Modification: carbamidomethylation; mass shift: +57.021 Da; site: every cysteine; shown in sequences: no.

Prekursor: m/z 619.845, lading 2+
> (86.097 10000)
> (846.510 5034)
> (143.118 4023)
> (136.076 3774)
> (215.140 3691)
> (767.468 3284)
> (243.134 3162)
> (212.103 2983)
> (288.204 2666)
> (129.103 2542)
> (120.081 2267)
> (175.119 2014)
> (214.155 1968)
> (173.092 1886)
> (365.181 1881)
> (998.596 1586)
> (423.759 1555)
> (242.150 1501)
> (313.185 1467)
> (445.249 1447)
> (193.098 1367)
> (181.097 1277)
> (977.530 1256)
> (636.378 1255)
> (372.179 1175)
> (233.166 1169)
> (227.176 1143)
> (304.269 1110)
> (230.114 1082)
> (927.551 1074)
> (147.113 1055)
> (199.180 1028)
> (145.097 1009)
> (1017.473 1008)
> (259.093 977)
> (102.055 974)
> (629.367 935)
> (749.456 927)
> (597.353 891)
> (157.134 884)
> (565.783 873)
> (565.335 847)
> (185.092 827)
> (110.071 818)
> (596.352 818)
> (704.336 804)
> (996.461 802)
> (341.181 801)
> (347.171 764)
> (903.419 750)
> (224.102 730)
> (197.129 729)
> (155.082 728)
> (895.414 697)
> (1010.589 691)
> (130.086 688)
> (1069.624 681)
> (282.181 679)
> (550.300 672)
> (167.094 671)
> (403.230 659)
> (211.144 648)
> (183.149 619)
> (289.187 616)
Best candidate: ATGYPLAYIAAK [0.99]
Elemental formula: C59H91N13O16
Monoisotopic mass: 1237.6707 Da
Matched intensity: 38%
Bond coverage: 8 of 11
From protein: Carbamoylphosphate synthetase (TGGT1_215260, S7UPU1)
Protein positions: 786-797
Fragment assignments:
> (86.097 10000) [L/I immonium]
> (846.510 5034) [y8]
> (143.118 4023) [?]
> (136.076 3774) [Y immonium]
> (215.140 3691) [?]
> (767.468 3284) [?]
> (243.134 3162) [?]
> (212.103 2983) [b3-H2O]
> (288.204 2666) [?]
> (129.103 2542) [y1-H2O]
> (120.081 2267) [?]
> (175.119 2014) [?]
> (214.155 1968) [?]
> (173.092 1886) [b2]
> (365.181 1881) [?]
> (998.596 1586) [?]
> (423.759 1555) [y8²⁺]
> (242.150 1501) [?]
> (313.185 1467) [?]
> (445.249 1447) [?]
> (193.098 1367) [?]
> (181.097 1277) [?]
> (977.530 1256) [?]
> (636.378 1255) [y6]
> (372.179 1175) [?]
> (233.166 1169) [?]
> (227.176 1143) [?]
> (304.269 1110) [?]
> (230.114 1082) [b3]
> (927.551 1074) [?]
> (147.113 1055) [y1]
> (199.180 1028) [?]
> (145.097 1009) [a2]
> (1017.473 1008) [?]
> (259.093 977) [?]
> (102.055 974) [?]
> (629.367 935) [internal PLAYIA]
> (749.456 927) [y7]
> (597.353 891) [?]
> (157.134 884) [?]
> (565.783 873) [?]
> (565.335 847) [y5]
> (185.092 827) [?]
> (110.071 818) [?]
> (596.352 818) [?]
> (704.336 804) [?]
> (996.461 802) [?]
> (341.181 801) [?]
> (347.171 764) [?]
> (903.419 750) [?]
> (224.102 730) [?]
> (197.129 729) [?]
> (155.082 728) [b2-H2O]
> (895.414 697) [?]
> (1010.589 691) [?]
> (130.086 688) [y1-NH3]
> (1069.624 681) [?]
> (282.181 679) [internal PLA]
> (550.300 672) [?]
> (167.094 671) [?]
> (403.230 659) [?]
> (211.144 648) [?]
> (183.149 619) [?]
> (289.187 616) [y3]

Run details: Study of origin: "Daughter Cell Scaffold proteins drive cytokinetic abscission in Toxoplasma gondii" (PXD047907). Taxonomy: Toxoplasma gondii GT1. The sample: material: tachyzoites. The peptides come from proteins digested with trypsin. Measurements were performed with Q Exactive as the instrument.